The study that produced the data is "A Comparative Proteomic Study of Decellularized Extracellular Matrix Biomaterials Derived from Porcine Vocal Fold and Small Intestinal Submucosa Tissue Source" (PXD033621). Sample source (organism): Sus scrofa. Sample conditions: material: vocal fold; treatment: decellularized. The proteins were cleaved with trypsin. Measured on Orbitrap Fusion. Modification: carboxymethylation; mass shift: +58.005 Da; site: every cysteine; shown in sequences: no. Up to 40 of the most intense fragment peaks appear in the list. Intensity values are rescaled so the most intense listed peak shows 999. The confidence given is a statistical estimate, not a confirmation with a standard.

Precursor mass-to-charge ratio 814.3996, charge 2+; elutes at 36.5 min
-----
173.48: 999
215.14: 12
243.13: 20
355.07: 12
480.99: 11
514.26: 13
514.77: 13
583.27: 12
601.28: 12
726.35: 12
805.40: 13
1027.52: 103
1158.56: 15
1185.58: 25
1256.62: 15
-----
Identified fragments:
* 215.14 = a2
* 243.13 = b2
* 514.26 = y9 2+
* 514.77 = y9 2+ iso1
* 583.27 = b6-H2O
* 601.28 = b6
* 805.40 = p-H2O 2+
* 1027.52 = y9
* 1185.58 = y11
* 1256.62 = y12
Top hit: LEEAGTPQLQEEAGR
Estimated probability: 90%
Elemental formula: C67H110N20O27
Calculated mass: 1626.7849 Da
Error: -0.2 ppm
Protein's organism: Sus scrofa
Residues whose order the peaks leave open: L1-E2, G5-T6, P7-R15